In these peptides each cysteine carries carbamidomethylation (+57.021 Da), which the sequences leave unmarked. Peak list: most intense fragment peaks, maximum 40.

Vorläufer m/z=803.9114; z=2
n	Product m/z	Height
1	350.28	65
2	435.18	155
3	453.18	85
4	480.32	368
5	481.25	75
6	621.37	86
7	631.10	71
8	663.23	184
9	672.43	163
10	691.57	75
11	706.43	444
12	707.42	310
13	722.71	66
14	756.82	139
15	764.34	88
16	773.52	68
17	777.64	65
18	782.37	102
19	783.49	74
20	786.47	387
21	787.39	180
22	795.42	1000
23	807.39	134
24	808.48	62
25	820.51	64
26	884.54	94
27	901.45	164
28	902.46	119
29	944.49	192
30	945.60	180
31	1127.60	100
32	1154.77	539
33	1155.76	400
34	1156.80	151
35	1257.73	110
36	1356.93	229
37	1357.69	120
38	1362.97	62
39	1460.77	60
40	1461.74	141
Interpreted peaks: y4 480.32, y6 706.43, y7 807.39, y8 944.49, y10 1154.77, y11++ 621.37, y13++ 722.71, b4 453.18, b6 663.23, b8 901.45, b10 1127.60, b13 1460.77, b4-H2O 435.18, b7-H2O 782.37, y4 iso1 481.25, y7 iso1 808.48, b8 iso1 902.46, y10 iso1 1155.76
Best candidate: YTTSPIHTPESFVK (confidence 99%)
Mods: none
Elemental formula: C74H111N17O23
Theoretical neutral mass: 1605.8039 Da
Intensity explained: 47%
Cleavages seen: 8 of 13
Source protein: Oxaloacetate decarboxylase (H641_04583, U1FCV3)
Protein positions: 147-160
Species: Cutibacterium granulosum

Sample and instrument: Source organism: Cutibacterium granulosum DSM 20700. The proteins had been digested by trypsin. Note that the data were acquired on Orbitrap Fusion Lumos with CID fragmentation. Fragment m/z values are accurate only to about 0.5.